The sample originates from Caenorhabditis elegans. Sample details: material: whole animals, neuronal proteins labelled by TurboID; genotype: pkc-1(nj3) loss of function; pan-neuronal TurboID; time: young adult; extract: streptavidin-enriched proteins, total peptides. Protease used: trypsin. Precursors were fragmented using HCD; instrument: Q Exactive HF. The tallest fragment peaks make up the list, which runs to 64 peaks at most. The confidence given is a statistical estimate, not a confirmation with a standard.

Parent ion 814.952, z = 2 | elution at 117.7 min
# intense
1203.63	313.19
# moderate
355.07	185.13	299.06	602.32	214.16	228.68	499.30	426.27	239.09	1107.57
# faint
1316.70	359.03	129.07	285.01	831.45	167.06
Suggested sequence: LAQIPAGFANFPAGVR, 90%
Modifications: none
Calculated monoisotopic mass: 1627.8835 Da
Cleavages seen: 5 of 15
Species: Caenorhabditis elegans
Residues whose order the peaks leave open: L1-A2, P5-F8, A9-F11, P12-R16
Fragment assignments: y12 at 1203.63, b3 at 313.19, b2 at 185.13, y12++ at 602.32, y5 at 499.30, b4 at 426.27, y13 at 1316.70, internal-AG at 129.07, y8 at 831.45